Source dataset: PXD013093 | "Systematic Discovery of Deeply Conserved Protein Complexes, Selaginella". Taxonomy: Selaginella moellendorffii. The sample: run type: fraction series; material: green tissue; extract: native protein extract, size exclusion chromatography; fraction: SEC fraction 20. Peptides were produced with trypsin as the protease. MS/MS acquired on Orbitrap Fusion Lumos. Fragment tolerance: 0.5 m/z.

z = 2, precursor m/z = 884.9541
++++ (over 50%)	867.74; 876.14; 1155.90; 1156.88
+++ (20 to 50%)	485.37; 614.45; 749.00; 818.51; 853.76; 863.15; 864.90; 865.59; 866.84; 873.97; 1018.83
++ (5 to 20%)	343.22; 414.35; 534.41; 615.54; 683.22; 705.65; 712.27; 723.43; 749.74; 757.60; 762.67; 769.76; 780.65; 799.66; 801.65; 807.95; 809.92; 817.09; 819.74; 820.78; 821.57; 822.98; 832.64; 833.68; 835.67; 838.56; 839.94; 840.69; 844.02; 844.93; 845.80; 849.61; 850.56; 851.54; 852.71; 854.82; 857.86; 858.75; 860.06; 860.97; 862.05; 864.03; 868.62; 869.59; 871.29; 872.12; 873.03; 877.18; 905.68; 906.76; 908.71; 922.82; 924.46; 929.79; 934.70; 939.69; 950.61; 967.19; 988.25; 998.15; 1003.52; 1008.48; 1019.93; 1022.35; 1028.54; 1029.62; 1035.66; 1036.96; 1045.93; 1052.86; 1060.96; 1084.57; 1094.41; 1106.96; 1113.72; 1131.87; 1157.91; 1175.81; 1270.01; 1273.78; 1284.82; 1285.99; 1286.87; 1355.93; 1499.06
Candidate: GAEVGSHILSGNVFEPR
How sure: 0.90
Other contenders: -
Modified residues: none; Error: +1.8 ppm; Intensity explained: 13%; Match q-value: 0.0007
Fragment assignments: 414.35 [b5], 723.43 [a8], 801.65 [y7-NH3], 818.51 [y7], 876.14 [parent-H2O++], 905.68 [y8], 934.70 [b10-NH3], 1008.48 [b11], 1018.83 [y9], 1019.93 [y9 iso1], 1113.72 [y10-H2O], 1131.87 [y10], 1355.93 [y12]